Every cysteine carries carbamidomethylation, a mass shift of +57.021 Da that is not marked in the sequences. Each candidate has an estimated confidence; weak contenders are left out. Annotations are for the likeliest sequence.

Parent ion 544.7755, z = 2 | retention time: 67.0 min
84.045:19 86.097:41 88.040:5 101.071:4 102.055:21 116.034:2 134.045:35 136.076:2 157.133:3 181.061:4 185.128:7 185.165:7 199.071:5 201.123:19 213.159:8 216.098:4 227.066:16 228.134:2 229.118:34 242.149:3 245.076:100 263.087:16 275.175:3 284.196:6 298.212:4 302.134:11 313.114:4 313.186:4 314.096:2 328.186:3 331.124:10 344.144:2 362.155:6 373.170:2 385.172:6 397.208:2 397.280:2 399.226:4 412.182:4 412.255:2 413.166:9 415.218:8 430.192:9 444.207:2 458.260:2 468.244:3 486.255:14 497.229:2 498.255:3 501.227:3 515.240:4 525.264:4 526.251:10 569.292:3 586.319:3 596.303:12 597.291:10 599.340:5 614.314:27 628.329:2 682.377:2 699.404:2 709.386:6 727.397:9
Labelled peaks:
134.05,y1
263.09,y2
362.16,y3
216.10,b2
331.12,b3
430.19,b4
614.31,b6
727.40,b7
116.03,y1-H2O
245.08,y2-H2O
344.14,y3-H2O
199.07,b2-NH3
313.11,b3-H2O
314.10,b3-NH3
412.18,b4-H2O
413.17,b4-NH3
525.26,b5-H2O
526.25,b5-NH3
596.30,b6-H2O
597.29,b6-NH3
709.39,b7-H2O
101.07,a1
586.32,a6
699.40,a7
157.13,internal LA-CO
185.13,internal LA
185.17,internal VL-CO
201.12,internal VE-CO
213.16,internal VL
229.12,internal VE
284.20,internal VLA
298.21,internal LAI
302.13,internal SDV
328.19,internal DVL
397.28,internal VLAI
399.23,internal DVLA
415.22,internal SDVL
84.05,Imm-E-H2O
86.10,Imm-L/I
88.04,Imm-D
102.06,Imm-E
Likeliest peptide: QSDVLAIVED
ID confidence: firm, 99%
Other contenders: none found
Formula: C46H77N11O19
Mass error: -3.0 ppm
Residues the ladder does not order: Q1-S2, L5-A6

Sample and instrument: Organism(s): Segatella baroniae B14. Digest: trypsin. Instrument: Q Exactive HF (fragmentation by HCD).